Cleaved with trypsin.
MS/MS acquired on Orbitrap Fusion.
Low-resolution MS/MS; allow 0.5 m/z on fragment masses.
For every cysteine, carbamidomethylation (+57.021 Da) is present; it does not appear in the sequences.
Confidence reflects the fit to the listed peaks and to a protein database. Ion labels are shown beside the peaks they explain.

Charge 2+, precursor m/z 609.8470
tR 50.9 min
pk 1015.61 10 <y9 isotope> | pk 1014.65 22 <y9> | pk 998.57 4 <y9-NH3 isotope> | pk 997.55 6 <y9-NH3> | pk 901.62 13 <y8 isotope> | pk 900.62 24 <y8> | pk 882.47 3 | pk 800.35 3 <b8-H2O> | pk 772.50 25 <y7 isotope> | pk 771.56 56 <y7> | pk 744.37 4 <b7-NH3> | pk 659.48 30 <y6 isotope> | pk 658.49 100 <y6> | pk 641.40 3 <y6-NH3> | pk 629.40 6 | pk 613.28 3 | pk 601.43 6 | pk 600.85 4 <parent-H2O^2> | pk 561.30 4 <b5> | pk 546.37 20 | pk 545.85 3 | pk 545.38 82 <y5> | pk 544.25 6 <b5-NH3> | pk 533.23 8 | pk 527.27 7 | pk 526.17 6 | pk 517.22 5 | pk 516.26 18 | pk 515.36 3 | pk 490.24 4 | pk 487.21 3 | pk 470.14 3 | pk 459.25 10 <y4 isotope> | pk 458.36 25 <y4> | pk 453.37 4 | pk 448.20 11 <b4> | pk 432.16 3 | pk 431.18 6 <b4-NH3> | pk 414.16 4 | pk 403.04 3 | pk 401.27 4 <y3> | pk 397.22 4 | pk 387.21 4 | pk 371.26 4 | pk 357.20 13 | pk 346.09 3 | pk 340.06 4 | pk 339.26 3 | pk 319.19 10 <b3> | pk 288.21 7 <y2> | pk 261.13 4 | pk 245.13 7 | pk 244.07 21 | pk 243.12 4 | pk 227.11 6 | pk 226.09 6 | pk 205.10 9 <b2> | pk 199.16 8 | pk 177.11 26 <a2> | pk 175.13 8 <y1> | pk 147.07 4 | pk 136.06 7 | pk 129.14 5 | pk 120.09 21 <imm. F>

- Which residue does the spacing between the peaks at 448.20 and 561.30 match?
  The gap amounts to 113.10; the matching residue is leucine or isoleucine (L/I) at residue mass 113.08.

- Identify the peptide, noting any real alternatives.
  GFNELLSGLLR
Confidence in the match: 0.99